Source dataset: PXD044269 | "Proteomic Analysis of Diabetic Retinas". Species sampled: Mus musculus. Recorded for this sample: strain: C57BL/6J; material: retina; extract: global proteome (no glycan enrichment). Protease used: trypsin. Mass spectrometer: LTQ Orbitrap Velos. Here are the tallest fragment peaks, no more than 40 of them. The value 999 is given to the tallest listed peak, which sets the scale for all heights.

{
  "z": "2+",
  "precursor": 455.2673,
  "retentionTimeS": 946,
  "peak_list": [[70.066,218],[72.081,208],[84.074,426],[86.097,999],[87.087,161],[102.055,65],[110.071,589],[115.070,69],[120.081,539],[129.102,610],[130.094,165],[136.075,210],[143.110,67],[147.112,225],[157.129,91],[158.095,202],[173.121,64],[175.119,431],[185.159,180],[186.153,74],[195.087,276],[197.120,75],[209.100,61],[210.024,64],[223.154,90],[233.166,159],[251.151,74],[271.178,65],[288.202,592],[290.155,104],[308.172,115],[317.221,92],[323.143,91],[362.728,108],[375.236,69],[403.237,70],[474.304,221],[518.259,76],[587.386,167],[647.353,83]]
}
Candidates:
* NAHLVSLR (0.99)
Formula: C39H68N14O11
Calculated mass: 908.5192 Da
Precursor error: +0.9 ppm
Protein: 2-oxoglutarate dehydrogenase-like, mitochondrial (Ogdhl, E9Q7L0)
Location: 1005-1012
Observed mass: 908.520 Da
Residues whose order the peaks leave open: N1-A2
Explained peaks: {"72.081": "V immonium", "86.097": "L/I immonium", "110.071": "H immonium", "158.095": "a2", "175.119": "y1", "223.154": "int. HL-CO", "251.151": "int. HL", "271.178": "y2-NH3", "288.202": "y2", "323.143": "b3", "362.728": "y6++", "375.236": "y3", "474.304": "y4", "587.386": "y5"}